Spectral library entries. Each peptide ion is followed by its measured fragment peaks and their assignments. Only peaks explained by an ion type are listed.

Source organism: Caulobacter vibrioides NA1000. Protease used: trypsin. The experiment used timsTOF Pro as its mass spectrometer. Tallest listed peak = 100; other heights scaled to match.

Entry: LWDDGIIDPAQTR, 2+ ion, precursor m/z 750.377
272.174 17 = a2
286.139 7 = internal DGI
300.170 5 = b2
399.225 5 = internal DGII
401.168 14 = internal DDGI
415.197 29 = b3
475.266 6 = y4
530.224 16 = b4
559.254 10 = a5
569.230 4 = b5-18
572.317 93 = y5
587.242 26 = b5
672.332 26 = a6
682.324 5 = b6-18
687.343 72 = y6
700.329 49 = b6
800.425 100 = y7
813.419 10 = b7
913.514 13 = y8
970.533 16 = y9
1085.554 37 = y10
1200.583 50 = y11
1499.749 93 = prec
Chance of being right: 99%

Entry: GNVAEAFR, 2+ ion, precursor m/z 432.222
271.140 5 = b3
322.183 7 = y2
393.222 30 = y3
504.256 10 = y4-18
522.268 53 = y4
575.288 19 = y5-18
593.305 100 = y5
692.381 46 = y6
Chance of being right: 99%

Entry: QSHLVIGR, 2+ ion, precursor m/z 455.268
232.138 4 = y2
328.193 8 = y3-17
335.147 6 = b3-18
336.130 36 = b3-17
345.225 37 = y3
353.158 3 = b3
391.240 6 = y7^2
427.269 5 = y4-17
444.292 81 = y4
448.231 5 = b4-18
449.215 12 = b4-17
466.238 5 = b4
548.282 7 = b5-17
557.378 100 = y5
661.371 3 = b6-17
694.436 67 = y6
717.394 2 = b7-18
763.451 4 = y7-18
781.465 12 = y7
909.532 15 = prec
Chance of being right: 99%